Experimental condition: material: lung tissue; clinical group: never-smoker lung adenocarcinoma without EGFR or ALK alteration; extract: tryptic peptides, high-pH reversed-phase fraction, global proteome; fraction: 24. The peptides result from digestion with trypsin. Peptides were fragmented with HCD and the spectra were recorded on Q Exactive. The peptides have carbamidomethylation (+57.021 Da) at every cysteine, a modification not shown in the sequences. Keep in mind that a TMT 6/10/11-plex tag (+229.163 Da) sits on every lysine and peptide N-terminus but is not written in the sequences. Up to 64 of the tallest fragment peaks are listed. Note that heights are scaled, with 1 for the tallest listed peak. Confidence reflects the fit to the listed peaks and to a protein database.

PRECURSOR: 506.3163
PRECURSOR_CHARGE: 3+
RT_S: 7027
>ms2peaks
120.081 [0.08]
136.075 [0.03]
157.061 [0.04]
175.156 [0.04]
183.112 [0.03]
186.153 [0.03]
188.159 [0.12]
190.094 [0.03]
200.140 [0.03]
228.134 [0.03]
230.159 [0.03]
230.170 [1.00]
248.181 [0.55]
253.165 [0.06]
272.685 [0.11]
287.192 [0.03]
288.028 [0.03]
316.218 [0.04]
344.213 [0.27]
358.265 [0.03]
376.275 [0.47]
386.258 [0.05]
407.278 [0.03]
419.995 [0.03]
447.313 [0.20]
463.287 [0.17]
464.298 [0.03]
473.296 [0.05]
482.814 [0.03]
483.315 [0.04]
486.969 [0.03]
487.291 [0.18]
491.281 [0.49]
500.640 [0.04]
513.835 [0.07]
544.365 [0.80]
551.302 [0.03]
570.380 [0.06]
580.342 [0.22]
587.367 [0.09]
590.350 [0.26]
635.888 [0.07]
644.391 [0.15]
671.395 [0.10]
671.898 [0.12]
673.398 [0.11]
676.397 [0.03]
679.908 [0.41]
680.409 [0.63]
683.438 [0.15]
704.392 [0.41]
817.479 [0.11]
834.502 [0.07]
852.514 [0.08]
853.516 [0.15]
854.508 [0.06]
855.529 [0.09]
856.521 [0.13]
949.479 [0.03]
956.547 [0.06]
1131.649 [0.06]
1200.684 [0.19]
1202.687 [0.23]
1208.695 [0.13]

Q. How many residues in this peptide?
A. 9 amino acid residues.

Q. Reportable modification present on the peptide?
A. No.

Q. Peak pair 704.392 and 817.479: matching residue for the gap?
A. Gap: 113.087 | Match: leucine or isoleucine (L/I) | Residue mass: 113.084

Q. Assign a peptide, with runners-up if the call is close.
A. {"NFVNIRPAK": "near certain, 99%"}

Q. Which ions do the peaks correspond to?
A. 120.081 (immonium F); 200.140 (internal NI-CO); 228.134 (internal NI); 230.170 (intact tag); 272.685 (y3++); 316.218 (a1); 344.213 (b1); 358.265 (y1-H2O); 376.275 (y1); 407.278 (y5++); 447.313 (y2); 463.287 (a2); 464.298 (y6++); 487.291 (b6++); 491.281 (b2); 500.640 (parent-NH3+++); 513.835 (y7++); 544.365 (y3); 587.367 (y8++); 590.350 (b3); 676.397 (a4); 683.438 (y4-NH3); 704.392 (b4); 817.479 (b5); 956.547 (b6-NH3)

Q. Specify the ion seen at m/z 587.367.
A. The peak at m/z 587.367 is assigned to y8++, which represents the last 8 residues (FVNIRPAK), charge 2+.

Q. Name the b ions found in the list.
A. b1, b2, b3, b4, b5 and b6.